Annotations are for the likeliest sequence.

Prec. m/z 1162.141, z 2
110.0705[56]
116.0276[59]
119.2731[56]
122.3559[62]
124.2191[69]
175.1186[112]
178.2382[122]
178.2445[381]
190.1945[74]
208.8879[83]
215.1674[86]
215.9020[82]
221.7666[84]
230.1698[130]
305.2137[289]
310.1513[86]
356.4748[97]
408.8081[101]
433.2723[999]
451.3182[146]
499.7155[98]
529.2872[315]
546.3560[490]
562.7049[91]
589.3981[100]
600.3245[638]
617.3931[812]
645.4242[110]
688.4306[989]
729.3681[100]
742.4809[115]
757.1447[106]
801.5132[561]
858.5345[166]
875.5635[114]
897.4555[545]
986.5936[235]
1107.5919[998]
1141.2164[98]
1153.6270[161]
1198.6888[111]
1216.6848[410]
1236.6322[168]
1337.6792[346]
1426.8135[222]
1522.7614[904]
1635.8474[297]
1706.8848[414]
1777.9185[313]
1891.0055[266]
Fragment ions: b1 (433.27); y10 (1107.59); b4 (688.43); y14 (1522.76); b3 (617.39); y5 (600.32); b5 (801.51); y8 (897.46); b2 (546.36); y16 (1706.88); b9 (1216.68); y12 (1337.68); y4 (529.29); y17 (1777.92); y15 (1635.85); cleaved tag (305.21); y18 (1891.01); b7 (986.59); b11 (1426.81); y11 (1236.63); b6 (858.53); parent-NH3(2+) (1153.63); y1 (175.12); y6 (729.37); a3 (589.40)
Candidates, best first:
* (+304.21)-QLAALGQTEPLPAEAPWAR [very strong, 99%]
Elemental formula: C99[13C]7H168N26[15N]2O30
Matched intensity: 81%
Bond coverage: 14 of 18
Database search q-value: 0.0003
Taxon: Homo sapiens
Observed mass: 2322.267 Da
Order not shown by the fragments: P10-L11, P12-A13, P16-A18

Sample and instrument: Organism: Homo sapiens. Sample conditions: strain: GSC456; material: glioblastoma stem cells; health: glioblastoma; fraction: 04. Proteins were subjected to digestion with trypsin. Precursors were fragmented using HCD; instrument: Orbitrap Fusion Lumos.